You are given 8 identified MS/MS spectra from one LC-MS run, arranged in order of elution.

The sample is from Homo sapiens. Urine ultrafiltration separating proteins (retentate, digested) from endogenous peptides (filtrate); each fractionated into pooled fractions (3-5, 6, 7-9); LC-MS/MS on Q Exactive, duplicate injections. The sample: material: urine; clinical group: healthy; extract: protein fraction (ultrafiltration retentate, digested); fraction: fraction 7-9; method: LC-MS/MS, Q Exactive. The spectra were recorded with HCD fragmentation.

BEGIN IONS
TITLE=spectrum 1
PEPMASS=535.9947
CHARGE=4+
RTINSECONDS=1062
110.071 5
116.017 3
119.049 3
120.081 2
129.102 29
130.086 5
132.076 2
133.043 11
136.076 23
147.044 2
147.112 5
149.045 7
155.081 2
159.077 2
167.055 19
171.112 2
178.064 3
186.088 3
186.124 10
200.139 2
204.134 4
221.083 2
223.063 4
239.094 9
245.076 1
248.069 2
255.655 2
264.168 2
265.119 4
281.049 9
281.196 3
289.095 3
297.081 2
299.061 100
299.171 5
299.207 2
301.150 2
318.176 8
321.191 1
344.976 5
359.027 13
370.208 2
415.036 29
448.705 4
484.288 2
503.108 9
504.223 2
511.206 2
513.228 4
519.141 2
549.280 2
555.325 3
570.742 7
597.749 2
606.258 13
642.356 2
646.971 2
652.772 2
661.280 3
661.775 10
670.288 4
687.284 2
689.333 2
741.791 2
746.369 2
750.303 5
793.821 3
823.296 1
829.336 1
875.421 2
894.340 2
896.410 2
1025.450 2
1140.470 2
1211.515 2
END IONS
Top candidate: GKLGQASC(+57.02)QADEFRC(+57.02)DNGK
Confidence in the match: confident, 99%
Precursor mass error: +3.3 ppm
Matched peaks:
ion	m/z
y1	147.112
y2	204.134
y3	318.176
y7	896.410
y7++	448.705
y8	1025.450
y8++	513.228
y9	1140.470
y9++	570.742
y10	1211.515
y10++	606.258
y11++	670.288
y12++	750.303
y13++	793.821
y14++	829.336
b2	186.124
b3	299.207
b5	484.288
b6	555.325
b7	642.356
y1-H2O	129.102
y1-NH3	130.086
y3-NH3	301.150
y8-H2O++	504.223
y10-NH3++	597.749
y11-H2O++	661.280
y11-NH3++	661.775
y12-NH3++	741.791
b3-H2O	281.196
internal LGQ	299.171
internal LGQA	370.208
immonium F	120.081
immonium C(cam)	133.043

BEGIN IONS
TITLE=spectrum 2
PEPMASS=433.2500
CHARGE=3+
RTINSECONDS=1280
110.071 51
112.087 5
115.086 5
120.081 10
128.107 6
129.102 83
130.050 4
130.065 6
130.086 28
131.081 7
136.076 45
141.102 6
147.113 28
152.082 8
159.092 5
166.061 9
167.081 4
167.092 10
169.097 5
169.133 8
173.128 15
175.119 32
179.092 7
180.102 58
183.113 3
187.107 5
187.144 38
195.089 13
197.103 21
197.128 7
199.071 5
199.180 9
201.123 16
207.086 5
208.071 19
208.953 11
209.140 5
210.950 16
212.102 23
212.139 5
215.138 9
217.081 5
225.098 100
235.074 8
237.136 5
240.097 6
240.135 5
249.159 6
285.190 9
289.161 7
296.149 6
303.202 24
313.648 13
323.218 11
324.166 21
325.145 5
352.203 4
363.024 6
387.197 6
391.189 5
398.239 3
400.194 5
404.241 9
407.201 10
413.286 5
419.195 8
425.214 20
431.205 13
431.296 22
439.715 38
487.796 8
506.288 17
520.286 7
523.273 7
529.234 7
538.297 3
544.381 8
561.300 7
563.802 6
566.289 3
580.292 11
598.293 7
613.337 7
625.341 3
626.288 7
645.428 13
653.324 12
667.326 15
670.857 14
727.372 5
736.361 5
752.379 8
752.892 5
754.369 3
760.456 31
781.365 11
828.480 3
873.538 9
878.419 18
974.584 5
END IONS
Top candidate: SHVTIDTLKGVK
Confidence in the match: fairly confident, 90%
Precursor mass error: -9.2 ppm
Matched peaks:
ion	m/z
y1	147.113
y3	303.202
y4	431.296
y5	544.381
y6	645.428
y6++	323.218
y7	760.456
y8	873.538
y9	974.584
y9++	487.796
y11+++	404.241
b2	225.098
b3	324.166
b4	425.214
b5	538.297
b6	653.324
b7	754.369
y1-H2O	129.102
y1-NH3	130.086
y3-H2O	285.190
y4-H2O	413.286
b2-H2O	207.086
b4-H2O	407.201
b5-H2O	520.286
b7-H2O	736.361
a2	197.103
immonium H	110.071

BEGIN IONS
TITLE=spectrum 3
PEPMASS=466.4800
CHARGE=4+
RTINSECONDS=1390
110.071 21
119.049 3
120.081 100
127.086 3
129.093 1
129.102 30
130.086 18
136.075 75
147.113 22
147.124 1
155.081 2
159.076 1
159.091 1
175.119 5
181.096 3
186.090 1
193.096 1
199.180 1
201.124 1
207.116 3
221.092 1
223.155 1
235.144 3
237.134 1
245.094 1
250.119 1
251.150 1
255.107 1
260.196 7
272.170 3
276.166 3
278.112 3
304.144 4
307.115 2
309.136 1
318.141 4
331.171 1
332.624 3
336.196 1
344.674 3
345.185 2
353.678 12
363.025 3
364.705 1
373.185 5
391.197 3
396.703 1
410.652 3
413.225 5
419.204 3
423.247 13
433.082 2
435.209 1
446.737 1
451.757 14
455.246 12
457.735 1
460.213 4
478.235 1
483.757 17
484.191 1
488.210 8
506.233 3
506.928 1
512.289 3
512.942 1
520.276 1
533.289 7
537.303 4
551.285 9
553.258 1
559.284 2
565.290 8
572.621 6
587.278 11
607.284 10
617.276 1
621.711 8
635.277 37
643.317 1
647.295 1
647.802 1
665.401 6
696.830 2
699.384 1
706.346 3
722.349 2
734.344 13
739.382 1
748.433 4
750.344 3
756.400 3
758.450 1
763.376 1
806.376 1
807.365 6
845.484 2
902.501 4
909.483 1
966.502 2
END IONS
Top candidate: FDRSEVYGPM(+15.99)KNYLK
Confidence in the match: fairly confident, 90%
Precursor mass error: -6.6 ppm
Matched peaks:
ion	m/z
y1	147.113
y2	260.196
y4	537.303
y5	665.401
y7	909.483
y7++	455.246
y8	966.502
y8++	483.757
y9++	565.290
y14+++	572.621
b3	419.204
b4	506.233
b5	635.277
b5++	318.141
b6	734.344
y1-H2O	129.102
y1-NH3	130.086
y4-NH3	520.276
y6-CH4SO	748.433
y7-CH4SO	845.484
y7-CH4SO++	423.247
y7-NH3++	446.737
y8-CH4SO++	451.757
y9-CH4SO++	533.289
b2-H2O	245.094
b5-H2O++	309.136
a5	607.284
a6	706.346
internal GP-CO	127.086
internal GP	155.081
internal YG-CO	193.096
internal YG	221.092
internal NY-CO	250.119
internal NY	278.112
internal RSE	373.185
internal NYL	391.197
internal DRSE	488.210
internal PM(+15.99)KNYL	763.376
immonium F	120.081
immonium Y	136.075

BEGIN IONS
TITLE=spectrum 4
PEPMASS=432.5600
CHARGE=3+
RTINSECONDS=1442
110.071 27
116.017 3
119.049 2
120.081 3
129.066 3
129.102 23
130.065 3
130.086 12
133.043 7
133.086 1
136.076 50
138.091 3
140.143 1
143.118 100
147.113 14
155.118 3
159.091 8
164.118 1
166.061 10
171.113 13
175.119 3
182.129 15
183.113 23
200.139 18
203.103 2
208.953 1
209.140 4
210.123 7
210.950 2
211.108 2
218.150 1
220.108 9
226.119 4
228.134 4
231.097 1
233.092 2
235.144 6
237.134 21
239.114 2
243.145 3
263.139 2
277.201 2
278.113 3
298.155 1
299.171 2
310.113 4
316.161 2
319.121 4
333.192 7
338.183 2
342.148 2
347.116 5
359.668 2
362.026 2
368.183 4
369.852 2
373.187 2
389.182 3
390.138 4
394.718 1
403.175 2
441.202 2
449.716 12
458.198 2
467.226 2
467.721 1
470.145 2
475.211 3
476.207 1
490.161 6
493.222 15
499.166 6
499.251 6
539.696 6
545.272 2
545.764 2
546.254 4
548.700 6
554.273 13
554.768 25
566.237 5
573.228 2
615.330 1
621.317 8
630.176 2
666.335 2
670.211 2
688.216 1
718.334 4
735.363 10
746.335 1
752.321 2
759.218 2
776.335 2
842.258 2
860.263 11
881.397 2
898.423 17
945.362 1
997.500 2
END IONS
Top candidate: GLQVYNKC(+57.02)WK
Confidence in the match: fairly confident, 90%
Precursor mass error: +6.9 ppm
Matched peaks:
ion	m/z
y1	147.113
y2	333.192
y3	493.222
y4	621.317
y5	735.363
y5++	368.183
y6	898.423
y6++	449.716
y7	997.500
y7++	499.251
b2	171.113
b3	299.171
y1-H2O	129.102
y1-NH3	130.086
y2-NH3	316.161
y3-H2O	475.211
y5-NH3	718.334
y5-NH3++	359.668
y6-NH3	881.397
y6-NH3++	441.202
y8-NH3++	554.768
a2	143.118
internal QV-CO	200.139
internal QV	228.134
internal VY-CO	235.144
internal NK	243.145
internal VY	263.139
internal YN	278.113
internal C(+57.02)W-CO	319.121
internal C(+57.02)W	347.116
internal NKC(+57.02)	403.175
internal YNKC(+57.02)	566.237
immonium C(cam)	133.043
immonium Y	136.076
immonium W	159.091

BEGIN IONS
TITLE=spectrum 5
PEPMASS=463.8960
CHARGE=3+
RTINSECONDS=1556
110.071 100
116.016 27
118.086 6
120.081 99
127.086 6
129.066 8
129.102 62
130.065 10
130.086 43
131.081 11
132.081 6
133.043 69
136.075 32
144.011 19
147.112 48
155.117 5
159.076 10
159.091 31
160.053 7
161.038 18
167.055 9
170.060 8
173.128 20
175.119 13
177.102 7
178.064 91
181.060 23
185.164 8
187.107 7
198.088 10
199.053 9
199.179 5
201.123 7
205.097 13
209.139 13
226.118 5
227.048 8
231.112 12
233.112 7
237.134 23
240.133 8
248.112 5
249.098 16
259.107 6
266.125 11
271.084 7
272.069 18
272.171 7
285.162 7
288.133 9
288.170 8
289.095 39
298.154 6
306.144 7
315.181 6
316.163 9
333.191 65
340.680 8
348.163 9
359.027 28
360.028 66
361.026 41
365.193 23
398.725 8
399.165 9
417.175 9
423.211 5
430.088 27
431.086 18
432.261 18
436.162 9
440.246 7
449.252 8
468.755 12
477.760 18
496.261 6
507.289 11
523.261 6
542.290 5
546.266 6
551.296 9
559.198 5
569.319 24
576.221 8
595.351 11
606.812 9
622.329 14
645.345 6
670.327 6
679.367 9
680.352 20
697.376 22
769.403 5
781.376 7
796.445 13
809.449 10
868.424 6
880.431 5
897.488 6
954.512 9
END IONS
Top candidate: C(+57.02)QFGTVQHVWK
Confidence in the match: confident, 99%
Precursor mass error: +0.2 ppm
Matched peaks:
ion	m/z
y1	147.112
y2	333.191
y3	432.261
y4	569.319
y4++	285.162
y5	697.376
y6	796.445
y6++	398.725
y7	897.488
y7++	449.252
y8	954.512
y8++	477.760
y9++	551.296
b2	289.095
b3	436.162
y1-H2O	129.102
y1-NH3	130.086
y2-H2O	315.181
y2-NH3	316.163
y5-NH3	680.352
y5-NH3++	340.680
y7-H2O++	440.246
y8-H2O++	468.755
y9-H2O++	542.290
y10-NH3++	606.812
b2-H2O	271.084
b2-NH3	272.069
b5-H2O	576.221
a1	133.043
internal GT-CO	131.081
internal GT	159.076
internal TV-CO	173.128
internal FG-CO	177.102
internal TV	201.123
internal FG	205.097
internal HV-CO	209.139
internal HV	237.134
internal QH	266.125
internal FGT-H2O	288.133
internal FGT	306.144
internal VQH	365.193
internal HVW	423.211
immonium H	110.071
immonium F	120.081
immonium W	159.091

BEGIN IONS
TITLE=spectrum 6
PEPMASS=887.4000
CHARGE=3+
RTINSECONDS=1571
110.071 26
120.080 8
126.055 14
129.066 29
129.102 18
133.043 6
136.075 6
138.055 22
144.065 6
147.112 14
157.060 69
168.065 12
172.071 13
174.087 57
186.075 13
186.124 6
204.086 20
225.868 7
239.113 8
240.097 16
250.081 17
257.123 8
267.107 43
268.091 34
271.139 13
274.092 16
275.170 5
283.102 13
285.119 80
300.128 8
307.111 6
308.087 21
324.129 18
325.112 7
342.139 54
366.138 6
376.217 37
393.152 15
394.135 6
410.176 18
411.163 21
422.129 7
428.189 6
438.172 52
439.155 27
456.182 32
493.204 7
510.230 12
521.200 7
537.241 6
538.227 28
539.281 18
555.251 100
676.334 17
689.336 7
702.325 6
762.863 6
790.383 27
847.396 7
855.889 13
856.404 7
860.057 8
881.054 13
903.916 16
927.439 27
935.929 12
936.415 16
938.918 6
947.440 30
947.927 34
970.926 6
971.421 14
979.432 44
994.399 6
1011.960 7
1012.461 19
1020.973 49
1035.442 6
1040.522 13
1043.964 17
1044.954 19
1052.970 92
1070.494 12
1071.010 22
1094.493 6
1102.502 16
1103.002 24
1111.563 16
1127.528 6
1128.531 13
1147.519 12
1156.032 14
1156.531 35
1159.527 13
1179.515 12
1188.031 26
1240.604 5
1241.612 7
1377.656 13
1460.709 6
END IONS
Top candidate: (+43.01)-QEGNVFSC(+57.02)SVMHEALHNHYTQK at M+1
Confidence in the match: fairly confident, 90%
Matched peaks:
ion	m/z
y1	147.112
y2	275.170
y3	376.217
y4	539.281
y5	676.334
y6	790.383
y7	927.439
y8	1040.522
y9	1111.563
y10	1240.604
y11	1377.656
y11++	689.336
y16++	971.421
y17++	1044.954
y18++	1094.493
b1	172.071
y1-H2O	129.102
b2-H2O	283.102
p-H2O+++	881.054
immonium H	110.071
immonium F	120.080
immonium C(cam)	133.043
immonium Y	136.075
y10 isotope	1241.612

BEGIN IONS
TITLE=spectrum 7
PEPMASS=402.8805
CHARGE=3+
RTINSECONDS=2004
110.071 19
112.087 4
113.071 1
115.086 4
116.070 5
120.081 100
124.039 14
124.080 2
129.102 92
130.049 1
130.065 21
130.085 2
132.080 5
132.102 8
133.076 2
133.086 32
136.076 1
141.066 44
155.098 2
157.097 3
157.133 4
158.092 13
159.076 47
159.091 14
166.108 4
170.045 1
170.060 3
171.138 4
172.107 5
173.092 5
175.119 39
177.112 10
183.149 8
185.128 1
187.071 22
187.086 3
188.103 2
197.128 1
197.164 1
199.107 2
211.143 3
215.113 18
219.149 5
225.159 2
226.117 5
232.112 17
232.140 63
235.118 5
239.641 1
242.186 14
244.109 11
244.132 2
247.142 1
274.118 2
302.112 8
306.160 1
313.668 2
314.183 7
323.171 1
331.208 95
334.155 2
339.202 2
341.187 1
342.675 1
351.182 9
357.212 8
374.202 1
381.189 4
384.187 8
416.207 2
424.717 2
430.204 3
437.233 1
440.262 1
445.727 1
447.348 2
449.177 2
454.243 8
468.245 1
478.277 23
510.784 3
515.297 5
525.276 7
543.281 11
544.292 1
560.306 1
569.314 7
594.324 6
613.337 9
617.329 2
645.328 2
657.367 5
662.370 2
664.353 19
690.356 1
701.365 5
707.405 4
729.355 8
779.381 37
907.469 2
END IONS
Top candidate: GELKDWFVGR
Confidence in the match: confident, 99%
Precursor mass error: +0.3 ppm
Matched peaks:
ion	m/z
y1	175.119
y2	232.140
y3	331.208
y3++	166.108
y4	478.277
y4++	239.641
y5	664.353
y6	779.381
y7	907.469
y7++	454.243
y8++	510.784
b2	187.071
b5	543.281
b6	729.355
y1-NH3	158.092
y2-NH3	215.113
y3-NH3	314.183
y6-H2O++	381.189
y7-NH3++	445.727
b7-NH3++	430.204
a2	159.076
a6	701.365
internal VG-CO	129.102
internal VG	157.097
internal FV-CO	219.149
internal LK	242.186
internal FV	247.142
internal DW-CO	274.118
internal DW	302.112
internal WF-CO	306.160
internal WF	334.155
internal LKD	357.212
immonium R-NH3	112.087
immonium F	120.081
immonium W	159.091

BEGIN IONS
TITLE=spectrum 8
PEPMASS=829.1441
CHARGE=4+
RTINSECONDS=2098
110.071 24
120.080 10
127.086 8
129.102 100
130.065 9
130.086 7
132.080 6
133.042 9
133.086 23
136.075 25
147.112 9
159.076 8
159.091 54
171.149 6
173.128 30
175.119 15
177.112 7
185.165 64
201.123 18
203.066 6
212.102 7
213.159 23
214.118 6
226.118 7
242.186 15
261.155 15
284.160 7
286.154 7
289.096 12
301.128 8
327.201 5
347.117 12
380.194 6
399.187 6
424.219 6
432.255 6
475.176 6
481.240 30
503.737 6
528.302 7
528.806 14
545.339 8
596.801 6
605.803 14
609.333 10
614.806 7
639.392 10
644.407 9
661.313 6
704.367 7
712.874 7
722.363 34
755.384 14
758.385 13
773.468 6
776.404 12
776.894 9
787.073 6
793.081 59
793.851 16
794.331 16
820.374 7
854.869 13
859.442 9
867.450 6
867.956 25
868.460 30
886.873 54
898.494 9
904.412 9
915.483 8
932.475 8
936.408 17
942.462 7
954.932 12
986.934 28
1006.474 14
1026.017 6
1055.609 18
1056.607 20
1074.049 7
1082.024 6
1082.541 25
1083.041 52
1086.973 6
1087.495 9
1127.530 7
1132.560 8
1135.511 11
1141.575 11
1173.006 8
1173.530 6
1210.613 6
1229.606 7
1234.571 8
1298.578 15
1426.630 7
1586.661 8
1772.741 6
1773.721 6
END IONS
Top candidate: LKGPGSVTGTAGDSLTVWC(+57.02)QYESM(+15.99)YKGYNK
Confidence in the match: confident, 99%
Precursor mass error: +1.3 ppm
Matched peaks:
ion	m/z
y1	147.112
y2	261.155
y3	424.219
y4	481.240
y5	609.333
y8	1006.474
y8++	503.737
y9	1135.511
y10	1298.578
y11	1426.630
y12	1586.661
y13	1772.741
y13++	886.873
y14++	936.408
y15++	986.934
y17++	1086.973
y19++	1173.006
b2	242.186
b7	639.392
b10	898.494
b13	1141.575
b14++	614.806
y1-H2O	129.102
y1-NH3	130.086
y6-NH3	755.384
y8-CH4SO	942.462
y10-CH4SO	1234.571
y13-CH4SO++	854.869
y14-CH4SO++	904.412
y15-CH4SO++	954.932
b14-H2O	1210.613
b14-H2O++	605.803
b16-H2O++	712.874
internal GPG	212.102
internal WC(+57.02)Q	475.176
immonium C(cam)	133.042
immonium Y	136.075
immonium W	159.091